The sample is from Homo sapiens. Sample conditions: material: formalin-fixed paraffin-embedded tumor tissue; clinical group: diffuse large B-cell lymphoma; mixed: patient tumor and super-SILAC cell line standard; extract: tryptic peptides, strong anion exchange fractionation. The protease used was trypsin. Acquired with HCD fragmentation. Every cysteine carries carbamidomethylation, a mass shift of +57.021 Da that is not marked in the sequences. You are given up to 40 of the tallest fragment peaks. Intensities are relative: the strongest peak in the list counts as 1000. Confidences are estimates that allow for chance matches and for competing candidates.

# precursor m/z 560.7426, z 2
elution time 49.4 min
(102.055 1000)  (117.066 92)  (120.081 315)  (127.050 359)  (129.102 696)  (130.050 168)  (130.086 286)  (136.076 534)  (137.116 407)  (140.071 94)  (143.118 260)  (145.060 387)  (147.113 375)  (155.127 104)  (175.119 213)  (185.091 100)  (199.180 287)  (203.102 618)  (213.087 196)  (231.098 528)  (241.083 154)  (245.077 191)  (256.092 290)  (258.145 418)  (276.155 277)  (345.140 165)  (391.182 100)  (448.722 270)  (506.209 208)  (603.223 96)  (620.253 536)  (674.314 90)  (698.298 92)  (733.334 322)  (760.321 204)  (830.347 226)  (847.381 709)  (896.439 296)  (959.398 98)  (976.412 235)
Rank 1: (+43.01)-TENLNDDEK (confidence 0.99)
Modifications: carbamylation on the N-terminus; Formula: C43H69N13O22; Calculated monoisotopic mass: 1119.4680 Da; Bonds covered: 8 of 8; Protein: Plastin-2 (LCP1, P13796); Protein's organism: Homo sapiens; Order not shown by the fragments: none
Ions assigned:
(102.055 1000) [imm. E]  (117.066 92) [a1]  (120.081 315) [unknown]  (127.050 359) [unknown]  (129.102 696) [y1-H2O]  (130.050 168) [unknown]  (130.086 286) [y1-NH3]  (136.076 534) [unknown]  (137.116 407) [unknown]  (140.071 94) [unknown]  (143.118 260) [unknown]  (145.060 387) [b1]  (147.113 375) [y1]  (155.127 104) [unknown]  (175.119 213) [unknown]  (185.091 100) [unknown]  (199.180 287) [unknown]  (203.102 618) [unknown]  (213.087 196) [unknown]  (231.098 528) [unknown]  (241.083 154) [unknown]  (245.077 191) [unknown]  (256.092 290) [b2-H2O]  (258.145 418) [y2-H2O]  (276.155 277) [y2]  (345.140 165) [unknown]  (391.182 100) [y3]  (448.722 270) [unknown]  (506.209 208) [y4]  (603.223 96) [y5-NH3]  (620.253 536) [y5]  (674.314 90) [unknown]  (698.298 92) [unknown]  (733.334 322) [y6]  (760.321 204) [unknown]  (830.347 226) [y7-NH3]  (847.381 709) [y7]  (896.439 296) [unknown]  (959.398 98) [y8-NH3]  (976.412 235) [y8]